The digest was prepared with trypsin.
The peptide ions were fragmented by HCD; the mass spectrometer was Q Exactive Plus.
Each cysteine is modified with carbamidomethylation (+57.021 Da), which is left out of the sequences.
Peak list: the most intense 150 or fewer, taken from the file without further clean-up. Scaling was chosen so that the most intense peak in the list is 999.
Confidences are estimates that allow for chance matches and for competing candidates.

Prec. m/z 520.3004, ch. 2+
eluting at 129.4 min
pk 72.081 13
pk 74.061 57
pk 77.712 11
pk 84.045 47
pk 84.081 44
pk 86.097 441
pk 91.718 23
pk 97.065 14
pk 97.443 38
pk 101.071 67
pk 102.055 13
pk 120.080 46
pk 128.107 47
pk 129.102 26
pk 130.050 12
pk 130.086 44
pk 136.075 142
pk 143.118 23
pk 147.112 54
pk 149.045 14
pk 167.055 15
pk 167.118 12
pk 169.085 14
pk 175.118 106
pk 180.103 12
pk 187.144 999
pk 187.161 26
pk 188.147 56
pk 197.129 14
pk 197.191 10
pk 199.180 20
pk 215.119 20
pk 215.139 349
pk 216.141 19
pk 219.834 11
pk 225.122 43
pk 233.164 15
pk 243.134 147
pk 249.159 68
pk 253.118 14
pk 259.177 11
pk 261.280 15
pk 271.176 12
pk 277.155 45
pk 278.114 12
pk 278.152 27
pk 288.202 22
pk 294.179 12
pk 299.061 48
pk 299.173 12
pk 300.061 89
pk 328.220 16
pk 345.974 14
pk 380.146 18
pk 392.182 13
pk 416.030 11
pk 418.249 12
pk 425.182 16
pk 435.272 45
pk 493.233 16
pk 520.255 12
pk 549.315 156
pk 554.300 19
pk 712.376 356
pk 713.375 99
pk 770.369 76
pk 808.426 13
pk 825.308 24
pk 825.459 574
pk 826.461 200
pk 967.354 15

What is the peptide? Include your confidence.
TLLYNFIR
Chance of being right: 99%

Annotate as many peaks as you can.
| m/z | ion |
|---|---|
| 74.061 | a1 |
| 86.097 | imm. L/I |
| 120.080 | imm. F |
| 136.075 | imm. Y |
| 175.118 | y1 |
| 187.144 | a2 |
| 188.147 | a2 M+1 |
| 197.129 | b2-H2O |
| 215.139 | b2 |
| 216.141 | b2 M+1 |
| 249.159 | internal LY-CO |
| 271.176 | y2-NH3 |
| 277.155 | internal LY |
| 278.114 | internal YN |
| 288.202 | y2 |
| 328.220 | b3 |
| 418.249 | y3-NH3 |
| 425.182 | internal YNF |
| 435.272 | y3 |
| 549.315 | y4 |
| 712.376 | y5 |
| 713.375 | y5 M+1 |
| 808.426 | y6-NH3 |
| 825.459 | y6 |
| 826.461 | y6 M+1 |

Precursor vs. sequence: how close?
Taking 520.3004 as the calculated m/z, the error equals 0.0 ppm.